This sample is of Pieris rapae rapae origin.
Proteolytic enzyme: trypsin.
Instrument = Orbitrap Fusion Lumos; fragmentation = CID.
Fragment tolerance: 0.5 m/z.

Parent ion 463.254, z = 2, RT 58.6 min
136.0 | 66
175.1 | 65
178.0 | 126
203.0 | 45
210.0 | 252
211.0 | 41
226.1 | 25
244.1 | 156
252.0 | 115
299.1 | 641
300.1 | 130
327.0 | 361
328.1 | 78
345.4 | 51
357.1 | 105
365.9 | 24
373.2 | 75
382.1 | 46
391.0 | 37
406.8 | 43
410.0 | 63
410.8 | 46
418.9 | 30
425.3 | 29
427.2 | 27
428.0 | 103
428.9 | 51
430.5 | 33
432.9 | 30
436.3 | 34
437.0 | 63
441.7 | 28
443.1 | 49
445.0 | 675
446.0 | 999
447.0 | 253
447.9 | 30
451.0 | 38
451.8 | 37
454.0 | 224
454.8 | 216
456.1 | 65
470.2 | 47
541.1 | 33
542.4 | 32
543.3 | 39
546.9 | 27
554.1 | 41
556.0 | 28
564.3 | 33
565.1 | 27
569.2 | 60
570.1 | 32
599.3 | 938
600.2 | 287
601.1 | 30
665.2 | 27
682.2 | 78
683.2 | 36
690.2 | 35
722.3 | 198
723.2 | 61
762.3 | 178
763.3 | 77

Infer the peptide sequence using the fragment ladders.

With m/z 463.254 and charge 2+, the precursor has a neutral mass of 924.493 Da.

y series, C-terminal end first, starting from the mass of water plus a proton (19.018):
y2 244.1: +225.1 = maybe K/Q + P; order not shown
y3 357.1: +113.0 = L/I
y4 470.2: +113.1 = L/I
y5 599.3: +129.1 = E
y6 762.3: +163.0 = Y
MH+ minus the last y ion: 163.2 = Y

b series read N-terminus first; origin at a proton (1.007):
b2 327.0: +326.0 = perhaps Y + Y
b3 456.1: +129.1 = E
b4 569.2: +113.1 = L/I
b5 682.2: +113.0 = L/I
Final b -> MH+ less water: 225.3 = maybe K/Q + P; order not shown

What the steps support is YYELL[gap 225.1]; they leave the rest open. Read L as L or I.

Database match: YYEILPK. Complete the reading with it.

PK weighs 225.148, for the gap of 225.1.
Its calculated mass is 924.496 Da, and the precursor gives 924.493.

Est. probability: 0.95
Peak labels:
mz,ion
599.3,y_5+
299.1,a_2+
327.0,b_2+
600.2,y_5+ 13C
454.0,parent-H2O++
762.3,y_6+
244.1,y_2+
357.1,y_3+
428.0,a_3+
682.2,b_5+
763.3,y_6+ 13C
456.1,b_3+
569.2,b_4+
470.2,y_4+
683.2,b_5+ 13C